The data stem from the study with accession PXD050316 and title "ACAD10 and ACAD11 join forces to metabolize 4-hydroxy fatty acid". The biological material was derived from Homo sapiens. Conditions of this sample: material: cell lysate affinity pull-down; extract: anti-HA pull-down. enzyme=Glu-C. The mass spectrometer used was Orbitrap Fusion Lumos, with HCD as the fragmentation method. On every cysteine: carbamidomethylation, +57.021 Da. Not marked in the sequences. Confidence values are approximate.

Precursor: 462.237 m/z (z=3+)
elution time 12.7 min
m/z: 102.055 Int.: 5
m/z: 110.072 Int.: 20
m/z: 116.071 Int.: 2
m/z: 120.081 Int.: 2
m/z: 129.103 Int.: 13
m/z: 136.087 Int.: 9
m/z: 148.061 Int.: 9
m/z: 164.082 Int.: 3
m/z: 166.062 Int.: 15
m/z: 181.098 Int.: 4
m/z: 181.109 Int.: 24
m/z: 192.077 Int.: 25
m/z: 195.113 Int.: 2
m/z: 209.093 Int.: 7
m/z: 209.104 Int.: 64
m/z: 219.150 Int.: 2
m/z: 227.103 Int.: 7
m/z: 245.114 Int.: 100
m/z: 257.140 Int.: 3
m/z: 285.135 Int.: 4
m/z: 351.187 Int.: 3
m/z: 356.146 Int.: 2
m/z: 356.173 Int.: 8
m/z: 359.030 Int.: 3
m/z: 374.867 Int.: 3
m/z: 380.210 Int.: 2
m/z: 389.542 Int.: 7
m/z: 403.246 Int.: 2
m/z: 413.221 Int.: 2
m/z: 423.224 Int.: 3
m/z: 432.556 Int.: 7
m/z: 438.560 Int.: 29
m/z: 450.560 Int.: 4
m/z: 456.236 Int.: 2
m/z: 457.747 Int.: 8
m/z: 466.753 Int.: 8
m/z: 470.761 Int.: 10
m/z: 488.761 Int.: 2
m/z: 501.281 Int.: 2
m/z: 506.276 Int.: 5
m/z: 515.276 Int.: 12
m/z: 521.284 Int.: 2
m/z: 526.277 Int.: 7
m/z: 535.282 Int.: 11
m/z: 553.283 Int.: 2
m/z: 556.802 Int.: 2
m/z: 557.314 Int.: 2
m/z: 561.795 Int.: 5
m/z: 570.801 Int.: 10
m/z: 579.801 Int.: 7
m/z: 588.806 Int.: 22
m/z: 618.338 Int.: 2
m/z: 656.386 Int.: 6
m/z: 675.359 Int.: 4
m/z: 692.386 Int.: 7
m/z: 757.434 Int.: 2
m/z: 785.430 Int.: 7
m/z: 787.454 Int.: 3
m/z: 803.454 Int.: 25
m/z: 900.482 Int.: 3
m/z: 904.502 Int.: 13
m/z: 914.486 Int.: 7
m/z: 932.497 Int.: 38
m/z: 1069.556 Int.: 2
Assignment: AHFVRTNGKEPE
Confidence: 90%
Modifications: none
Formula: C60H93N19O19
Theoretical neutral mass: 1383.6895 Da
Intensity explained: 54%
Bond coverage: 6 of 11
Protein's organism: Homo sapiens
Precursor neutral mass: 1383.689 Da
Order not shown by the fragments: V4-K9
Peak annotations: {"102.055": "imm. E", "110.072": "imm. H", "120.081": "imm. F", "148.061": "y1+", "181.109": "a2+", "209.104": "b2+", "227.103": "y2-H2O+", "245.114": "y2+", "257.140": "int. HF-CO", "285.135": "int. HF", "356.146": "y3-H2O+", "356.173": "b3+", "403.246": "int. FVR", "438.560": "y11+++", "456.236": "parent-H2O+++", "506.276": "b9++", "515.276": "y9++", "561.795": "b10-H2O++", "570.801": "b10++", "579.801": "y10-H2O++", "588.806": "y10++"}